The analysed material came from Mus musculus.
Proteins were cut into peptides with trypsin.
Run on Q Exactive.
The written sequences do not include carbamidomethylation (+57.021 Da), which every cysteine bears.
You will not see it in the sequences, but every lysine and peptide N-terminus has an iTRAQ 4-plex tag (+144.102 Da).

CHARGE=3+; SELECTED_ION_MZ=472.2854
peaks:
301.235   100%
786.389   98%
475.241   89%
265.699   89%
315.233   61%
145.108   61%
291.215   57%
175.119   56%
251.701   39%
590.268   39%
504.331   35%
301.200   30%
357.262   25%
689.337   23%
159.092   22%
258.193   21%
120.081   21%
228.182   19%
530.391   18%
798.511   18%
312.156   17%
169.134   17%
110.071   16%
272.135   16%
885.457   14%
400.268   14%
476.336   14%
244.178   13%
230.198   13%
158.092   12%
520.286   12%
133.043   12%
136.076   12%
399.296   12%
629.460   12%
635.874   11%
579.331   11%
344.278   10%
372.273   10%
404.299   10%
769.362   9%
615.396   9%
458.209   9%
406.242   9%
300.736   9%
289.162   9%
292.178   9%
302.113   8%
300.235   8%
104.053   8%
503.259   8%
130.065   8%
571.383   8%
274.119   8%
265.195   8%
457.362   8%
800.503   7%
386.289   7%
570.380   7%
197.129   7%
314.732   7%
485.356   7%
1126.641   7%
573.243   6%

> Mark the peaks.
175.119	y1 +R
289.162	y2 +N
475.241	y3 +W
590.268	y4 +D
689.337	y5 +V
786.389	y6 +P
885.457	y7 +V
579.331	y8 2+ +K
258.193	b1 +I
530.391	b2 +K
265.699	b2 2+
629.460	b3 +V
315.233	b3 2+
158.092	y1-NH3
272.135	y2-NH3
573.243	y4-NH3
769.362	y6-NH3
230.198	a1
169.134	internal-VP-CO
197.129	internal-VP
274.119	internal-DW-CO
302.113	internal-DW
312.156	internal-PVD
344.278	internal-KV-CO
372.273	internal-KV
159.092	imm(W)
145.108	whole tag

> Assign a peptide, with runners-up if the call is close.
IKVPVDWNR
Certainty: 99%
Runners-up: n/a

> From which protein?
Plastin-2 (Lcp1, Q61233), residues 433 to 441.

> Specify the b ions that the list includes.
b1, b2 and b3.

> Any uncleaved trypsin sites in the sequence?
Yes, 1; the enzyme did not cut after K2.